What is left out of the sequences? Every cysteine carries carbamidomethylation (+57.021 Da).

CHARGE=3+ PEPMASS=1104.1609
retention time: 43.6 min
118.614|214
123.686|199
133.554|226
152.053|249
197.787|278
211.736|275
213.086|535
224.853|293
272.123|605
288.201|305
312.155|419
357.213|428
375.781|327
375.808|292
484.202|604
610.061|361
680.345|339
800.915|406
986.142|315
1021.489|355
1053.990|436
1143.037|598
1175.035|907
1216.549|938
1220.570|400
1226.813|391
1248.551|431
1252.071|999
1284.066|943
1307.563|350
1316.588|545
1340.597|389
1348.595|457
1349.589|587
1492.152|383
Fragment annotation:
m/z 1252.07: y21-CH4SO++
m/z 1284.07: y21++
m/z 1216.55: y20-CH4SO++
m/z 1175.04: y19++
m/z 272.12: int. VGD
m/z 484.20: b5-H2O
m/z 1143.04: y19-CH4SO++
m/z 1316.59: y22-CH4SO++
m/z 213.09: b2-H2O
m/z 1348.60: y22++
m/z 1248.55: y20++
m/z 312.16: b3-H2O
m/z 800.92: y13++
m/z 680.35: y11++
m/z 288.20: y2
Call: ETVGDLEAM(+15.99)NEM(+15.99)NDELQENARETELELR - probable, 90%
Modified residues: oxidation on M9 and oxidation on M12; Formula: C132H216N38O57S2; Calculated mass: 3309.4613 Da; Precursor mass error: -0.1 ppm; Share of listed intensity explained: 57%; Taxon: Homo sapiens; Stretches of unproven order: E1-L6, N10-E15, L16-Q17, E18-E26, L27-R28

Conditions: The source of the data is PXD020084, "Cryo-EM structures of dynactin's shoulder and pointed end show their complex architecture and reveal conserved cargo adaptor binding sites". The sample material stems from Homo sapiens. Conditions of this sample: run type: fraction series; material: purified dynactin complex from brain; treatment: BS3 crosslinking; dose: 1.5 mM BS3; time: 2 hours crosslinking at 4 °C; extract: peptide size exclusion crosslink enrichment; fraction: SEC fraction 9. The protease used was trypsin. MS used: Orbitrap Fusion Lumos.